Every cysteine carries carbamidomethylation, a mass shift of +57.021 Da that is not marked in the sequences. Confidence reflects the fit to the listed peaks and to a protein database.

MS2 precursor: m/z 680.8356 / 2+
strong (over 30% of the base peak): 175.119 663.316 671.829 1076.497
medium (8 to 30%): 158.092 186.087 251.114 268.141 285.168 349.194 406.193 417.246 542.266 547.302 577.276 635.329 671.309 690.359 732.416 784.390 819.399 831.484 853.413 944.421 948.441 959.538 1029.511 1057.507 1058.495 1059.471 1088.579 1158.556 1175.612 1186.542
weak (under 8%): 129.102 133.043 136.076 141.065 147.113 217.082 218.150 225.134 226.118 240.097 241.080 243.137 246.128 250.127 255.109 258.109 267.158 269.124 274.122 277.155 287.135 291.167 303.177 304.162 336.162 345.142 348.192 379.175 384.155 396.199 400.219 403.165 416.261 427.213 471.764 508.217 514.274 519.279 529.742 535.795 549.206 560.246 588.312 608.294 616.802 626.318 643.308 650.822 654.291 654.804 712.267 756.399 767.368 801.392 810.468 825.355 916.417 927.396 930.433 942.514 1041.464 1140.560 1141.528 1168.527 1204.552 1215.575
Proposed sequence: QRQEELCLER (confidence 99%)
Calculated mass: 1359.6565 Da
Error: +0.1 ppm
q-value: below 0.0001
Taxon: Mus musculus
Order taken from the database: none
Assigned peaks: imm. C(cam) at 133.043; y1-17 at 158.092; y1 at 175.119; internal QE-18 at 240.097; internal LC-28 at 246.128; internal QE at 258.109; b2-18 at 267.158; b2-17 at 268.141; internal LC at 274.122; b2 at 285.168; y2-17 at 287.135; y2 at 304.162; b5(2+) at 336.162; b3-17 at 396.199; y3-17 at 400.219; internal ELC at 403.165; y3 at 417.246; a4 at 514.274; y8-18(2+) at 529.742; b4 at 542.266; y4-17 at 560.246; y4 at 577.276; y9-17(2+) at 608.294; y9(2+) at 616.802; b5-17 at 654.291; b5 at 671.309; precursor-18(2+) at 671.829; y5 at 690.359; a6 at 756.399; b6-17 at 767.368; b6 at 784.390; y6-18 at 801.392; y6 at 819.399; b7-17 at 927.396; y7-18 at 930.433; b7 at 944.421; y7 at 948.441; a8 at 1029.511; b8 at 1057.507; y8-18 at 1058.495; y8-17 at 1059.471; y8 at 1076.497; a9 at 1158.556; b9-18 at 1168.527; b9 at 1186.542; y9-17 at 1215.575

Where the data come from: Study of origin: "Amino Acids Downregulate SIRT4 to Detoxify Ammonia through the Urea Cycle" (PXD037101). The sample material stems from Mus musculus. The study asks how amino acids regulate ammonia removal and shows that SIRT4 removes lysine carbamylation from ornithine transcarbamylase (OTC K307) to inactivate it. These two runs are carbamyl-lysine-enriched peptide analyses of mouse liver, used to screen for carbamylated proteins. Recorded for this sample: material: liver; extract: carbamyl-lysine peptide immunoenrichment. Digested with trypsin. Run on Orbitrap Fusion Lumos, fragmented with HCD.